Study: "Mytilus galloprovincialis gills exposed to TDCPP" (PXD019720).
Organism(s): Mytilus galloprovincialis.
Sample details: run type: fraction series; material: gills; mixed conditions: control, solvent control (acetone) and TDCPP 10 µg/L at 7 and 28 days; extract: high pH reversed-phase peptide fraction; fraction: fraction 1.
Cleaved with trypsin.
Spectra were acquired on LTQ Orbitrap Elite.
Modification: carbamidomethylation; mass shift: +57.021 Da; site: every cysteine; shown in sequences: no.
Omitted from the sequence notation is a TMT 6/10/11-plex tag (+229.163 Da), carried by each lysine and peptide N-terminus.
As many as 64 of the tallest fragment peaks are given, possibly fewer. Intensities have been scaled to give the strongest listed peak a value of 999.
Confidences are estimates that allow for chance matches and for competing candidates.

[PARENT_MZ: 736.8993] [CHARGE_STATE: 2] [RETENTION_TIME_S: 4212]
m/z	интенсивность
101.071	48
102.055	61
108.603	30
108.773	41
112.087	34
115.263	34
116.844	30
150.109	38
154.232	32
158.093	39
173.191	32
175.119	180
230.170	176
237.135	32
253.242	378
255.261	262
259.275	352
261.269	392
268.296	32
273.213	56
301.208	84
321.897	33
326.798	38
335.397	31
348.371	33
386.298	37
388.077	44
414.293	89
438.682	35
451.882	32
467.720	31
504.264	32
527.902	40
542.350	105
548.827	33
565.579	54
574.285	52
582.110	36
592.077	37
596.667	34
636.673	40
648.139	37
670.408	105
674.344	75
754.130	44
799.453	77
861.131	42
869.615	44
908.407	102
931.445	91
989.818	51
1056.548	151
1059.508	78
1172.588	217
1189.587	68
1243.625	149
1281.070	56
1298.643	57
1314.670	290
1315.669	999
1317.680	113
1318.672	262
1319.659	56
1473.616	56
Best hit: ALQQEQEIER, 0.99
PTMs: only the fixed ones | Share of listed intensity explained: 26% | Bonds covered: 7 of 9 | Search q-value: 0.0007 | Taxon: Mytilus galloprovincialis | Observed mass: 1471.784 Da | Stretches of unproven order: Q6-E7, I8-E9
Identified fragments:
y1 +R 175.119
y5 674.344
y7 +QE 931.445
y8 +Q 1059.508
y9 +L 1172.588
b1 +A 301.208
b2 +L 414.293
b3 +Q 542.350
b4 +Q 670.408
b5 +E 799.453
b7 +QE 1056.548
y1-NH3 158.093
a1 273.213
a2 386.298
imm(Q) 101.071
imm(E) 102.055
imm(R-NH3) 112.087
tag ion 230.170